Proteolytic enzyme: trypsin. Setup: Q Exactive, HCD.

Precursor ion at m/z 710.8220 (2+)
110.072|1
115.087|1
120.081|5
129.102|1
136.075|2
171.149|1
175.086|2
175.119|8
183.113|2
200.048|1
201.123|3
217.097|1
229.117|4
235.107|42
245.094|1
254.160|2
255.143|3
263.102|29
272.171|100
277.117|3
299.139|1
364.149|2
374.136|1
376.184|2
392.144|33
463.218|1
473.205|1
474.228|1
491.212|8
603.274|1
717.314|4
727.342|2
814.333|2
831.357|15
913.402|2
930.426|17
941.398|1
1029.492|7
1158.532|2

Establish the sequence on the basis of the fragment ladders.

The precursor at m/z 710.8220, charge 2+, has a neutral mass of 1419.629 Da.

y ions: C-terminus first, starting mass water plus a proton (19.018):
y1 175.119: +156.101 = R
y2 272.171: +97.052 = P
y4 474.228: +202.057 = possibly D + S
y5 603.274: +129.046 = E
y6 717.314: +114.040 = N
y7 831.357: +114.043 = N
y8 930.426: +99.069 = V
y9 1029.492: +99.066 = V
y10 1158.532: +129.040 = E
Gap from the last y ion to MH+: 262.10 = possibly D + F

b ions, from the N-terminus, starting at a proton (1.007):
b2 263.102: +262.095 = possibly D + F, or M + M
b3 392.144: +129.042 = E
b4 491.212: +99.068 = V

Result: [262.095]EVVNNE[202.057]PR, incomplete where a mass is shown.

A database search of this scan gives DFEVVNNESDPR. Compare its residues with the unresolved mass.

The gap of 262.095 is DF, calculated 262.095.
The gap of 202.057 is SD, calculated 202.059.
Peptide mass: 1419.627 Da (calculated).

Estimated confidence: confident
Fragment assignments:
- 120.081: imm(F)
- 175.119: y_1
- 201.123: int. EV-28
- 229.117: int. EV
- 235.107: a_2
- 245.094: b_2-18
- 254.160: y_2-18
- 255.143: y_2-17
- 263.102: b_2
- 272.171: y_2
- 277.117: int. FE
- 364.149: a_3
- 374.136: b_3-18
- 376.184: int. FEV
- 392.144: b_3
- 463.218: a_4
- 473.205: b_4-18
- 474.228: y_4
- 491.212: b_4
- 603.274: y_5
- 717.314: y_6
- 814.333: y_7-17
- 831.357: y_7
- 913.402: y_8-17
- 930.426: y_8
- 1029.492: y_9
- 1158.532: y_10